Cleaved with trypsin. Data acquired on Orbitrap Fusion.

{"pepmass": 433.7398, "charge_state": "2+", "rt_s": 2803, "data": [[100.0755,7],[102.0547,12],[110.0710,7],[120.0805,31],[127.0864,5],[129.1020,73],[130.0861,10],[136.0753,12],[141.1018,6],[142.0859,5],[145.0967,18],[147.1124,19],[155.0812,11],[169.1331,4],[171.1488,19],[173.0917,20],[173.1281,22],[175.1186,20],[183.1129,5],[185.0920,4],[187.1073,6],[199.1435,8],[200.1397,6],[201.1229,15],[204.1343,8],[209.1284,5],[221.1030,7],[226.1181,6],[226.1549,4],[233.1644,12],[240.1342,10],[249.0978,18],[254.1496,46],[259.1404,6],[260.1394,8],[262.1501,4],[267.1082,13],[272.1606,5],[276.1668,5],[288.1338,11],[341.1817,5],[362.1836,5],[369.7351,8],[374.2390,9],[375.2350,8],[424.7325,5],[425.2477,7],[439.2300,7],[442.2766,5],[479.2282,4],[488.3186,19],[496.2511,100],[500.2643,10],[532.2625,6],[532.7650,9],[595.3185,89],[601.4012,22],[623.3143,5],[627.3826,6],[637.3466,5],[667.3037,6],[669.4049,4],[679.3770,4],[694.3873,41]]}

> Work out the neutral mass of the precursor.
M = (m/z − 1.00728) × 2 = 865.465 Da.

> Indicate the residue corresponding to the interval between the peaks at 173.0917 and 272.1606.
Observed difference: 99.0689. Matching residue: valine (V). Residue mass: 99.0684.

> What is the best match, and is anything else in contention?
ATVVGYTR (prob. 99%)

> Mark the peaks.
175.1186: y1; 276.1668: y2; 439.2300: y3; 496.2511: y4; 595.3185: y5; 694.3873: y6; 173.0917: b2; 272.1606: b3; 259.1404: y2-NH3; 479.2282: y4-NH3; 155.0812: b2-H2O; 254.1496: b3-H2O; 145.0967: a2; 424.7325: p-H2O++; 171.1488: internal VV-CO; 173.1281: internal TV-CO; 183.1129: internal TV-H2O; 199.1435: internal VV; 201.1229: internal TV; 136.0753: imm(Y)